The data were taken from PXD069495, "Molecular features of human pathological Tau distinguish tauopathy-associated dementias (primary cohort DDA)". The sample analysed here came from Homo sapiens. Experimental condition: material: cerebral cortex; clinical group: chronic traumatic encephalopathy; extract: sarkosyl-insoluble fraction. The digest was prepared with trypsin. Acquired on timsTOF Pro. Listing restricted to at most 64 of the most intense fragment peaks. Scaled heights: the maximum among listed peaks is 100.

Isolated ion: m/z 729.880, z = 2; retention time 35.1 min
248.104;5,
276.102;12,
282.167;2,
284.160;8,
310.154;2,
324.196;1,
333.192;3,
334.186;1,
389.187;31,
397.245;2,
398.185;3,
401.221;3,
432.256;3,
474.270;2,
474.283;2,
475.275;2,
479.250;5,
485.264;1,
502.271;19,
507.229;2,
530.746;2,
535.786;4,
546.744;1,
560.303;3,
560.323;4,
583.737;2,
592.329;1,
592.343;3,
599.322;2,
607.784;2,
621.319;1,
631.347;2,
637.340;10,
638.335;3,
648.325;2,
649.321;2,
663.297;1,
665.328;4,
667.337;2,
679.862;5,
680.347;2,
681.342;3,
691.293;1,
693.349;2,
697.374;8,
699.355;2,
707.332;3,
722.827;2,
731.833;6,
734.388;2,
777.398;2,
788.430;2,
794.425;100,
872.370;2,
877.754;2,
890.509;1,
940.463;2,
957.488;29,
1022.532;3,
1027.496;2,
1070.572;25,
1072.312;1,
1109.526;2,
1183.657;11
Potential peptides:
  TC[+71.0371]LLYPHQVSAR - 0.99
Modified residues: propionamide on C2
Elemental formula: C64H103N19O18S
Monoisotopic mass: 1457.7449 Da
Share of listed intensity explained: 77%
Cleavages seen: 8 of 11
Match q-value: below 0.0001
From protein: WD repeat-containing protein 7 (WDR7, Q9Y4E6)
Position in protein: 468-479
Taxon: Homo sapiens
Cleavage: one end was not made by the enzyme
Peak identities: {"a2": 248.104, "b2": 276.102, "y3": 333.192, "b3": 389.187, "int(YPH)": 398.185, "int(C[+71.0371]LL)": 401.221, "y4": 432.256, "y8(2+)": 479.250, "b4": 502.271, "y9(2+)": 535.786, "y5": 560.323, "y10(2+)": 592.329, "a5": 637.340, "b5": 665.328, "y6-NH3": 680.347, "y6": 697.374, "y7-NH3": 777.398, "y7": 794.425, "y8-NH3": 940.463, "y8": 957.488, "b8": 1027.496, "y9": 1070.572, "b9-NH3": 1109.526, "y10": 1183.657}